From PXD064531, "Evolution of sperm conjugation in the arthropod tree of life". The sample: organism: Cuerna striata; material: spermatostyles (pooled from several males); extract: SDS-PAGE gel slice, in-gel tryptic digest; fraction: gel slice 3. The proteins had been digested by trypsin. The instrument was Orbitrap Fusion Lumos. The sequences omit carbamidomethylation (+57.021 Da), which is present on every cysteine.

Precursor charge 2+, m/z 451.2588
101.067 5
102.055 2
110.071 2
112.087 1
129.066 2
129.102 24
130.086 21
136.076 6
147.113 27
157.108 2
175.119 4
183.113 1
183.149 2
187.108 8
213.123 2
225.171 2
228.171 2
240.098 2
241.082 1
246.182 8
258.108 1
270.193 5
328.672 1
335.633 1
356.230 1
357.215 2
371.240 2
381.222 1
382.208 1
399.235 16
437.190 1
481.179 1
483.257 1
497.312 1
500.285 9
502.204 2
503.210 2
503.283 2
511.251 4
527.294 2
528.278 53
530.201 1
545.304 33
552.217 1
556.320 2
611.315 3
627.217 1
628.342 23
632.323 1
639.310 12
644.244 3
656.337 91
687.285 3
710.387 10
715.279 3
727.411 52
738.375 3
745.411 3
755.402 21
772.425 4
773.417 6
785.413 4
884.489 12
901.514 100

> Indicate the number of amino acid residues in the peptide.
Length: 7 residues.

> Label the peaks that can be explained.
147.113 = y1 +K, 246.182 = y2 +V, 503.283 = y4 +EQ, 632.323 = y5 +E, 745.411 = y6 +L, 270.193 = b2 +RL, 399.235 = b3 +E, 528.278 = b4 +E, 656.337 = b5 +Q, 328.672 = b5++, 755.402 = b6 +V, 129.102 = y1-H2O, 130.086 = y1-NH3, 228.171 = y2-H2O, 356.230 = y3-H2O, 357.215 = y3-NH3, 381.222 = b3-H2O, 382.208 = b3-NH3, 511.251 = b4-NH3, 639.310 = b5-NH3, 738.375 = b6-NH3, 371.240 = a3, 500.285 = a4, 628.342 = a5, 727.411 = a6, 901.514 = p, 240.098 = internal EQ-H2O, 258.108 = internal EQ, 102.055 = imm E, 112.087 = imm R-NH3

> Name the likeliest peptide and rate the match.
1. RLEEQVK	99%

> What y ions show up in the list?
y1, y2, y4, y5 and y6.

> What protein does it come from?
Tetraspanin (g.35923, A0A1B6FNG8, Cuerna arida), residues 6 to 12; it is shared, with other genes numbering 1.

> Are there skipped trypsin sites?
Yes; the enzyme missed 1, after R1.